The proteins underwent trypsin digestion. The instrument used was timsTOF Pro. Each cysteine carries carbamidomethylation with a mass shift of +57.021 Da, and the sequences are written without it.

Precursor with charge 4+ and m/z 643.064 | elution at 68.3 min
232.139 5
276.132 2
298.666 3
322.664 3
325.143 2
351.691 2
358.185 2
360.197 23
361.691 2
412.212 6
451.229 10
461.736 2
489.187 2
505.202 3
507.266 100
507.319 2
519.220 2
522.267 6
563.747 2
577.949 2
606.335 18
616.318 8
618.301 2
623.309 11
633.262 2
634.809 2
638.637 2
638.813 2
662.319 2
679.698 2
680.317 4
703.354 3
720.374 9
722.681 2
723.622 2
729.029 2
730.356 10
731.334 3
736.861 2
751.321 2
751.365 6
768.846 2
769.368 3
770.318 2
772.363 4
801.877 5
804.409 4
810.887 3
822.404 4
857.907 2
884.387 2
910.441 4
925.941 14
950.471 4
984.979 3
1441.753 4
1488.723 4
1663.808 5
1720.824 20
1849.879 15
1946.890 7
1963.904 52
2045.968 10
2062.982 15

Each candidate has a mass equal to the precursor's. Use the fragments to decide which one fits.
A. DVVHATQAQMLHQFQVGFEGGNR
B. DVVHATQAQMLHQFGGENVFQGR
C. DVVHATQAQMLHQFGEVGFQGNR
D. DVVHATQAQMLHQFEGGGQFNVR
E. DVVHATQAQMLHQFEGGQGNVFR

B

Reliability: high
Assigned peaks:
* 232.14 = y2
* 276.13 = int QF
* 360.20 = y3
* 451.23 = b4
* 507.27 = y4
* 522.27 = b5
* 606.34 = y5
* 623.31 = b6
* 638.81 = p-NH3++++
* 703.35 = y6-NH3
* 720.37 = y6
* 730.36 = b13++
* 751.37 = b7
* 801.88 = y14-NH3++
* 804.41 = b8-H2O
* 822.40 = b8
* 950.47 = b9
* 1488.72 = y13
* 1663.81 = b15
* 1720.82 = b16
* 1849.88 = b17
* 1946.89 = b18-NH3
* 1963.90 = b18
* 2045.97 = b19-NH3
* 2062.98 = b19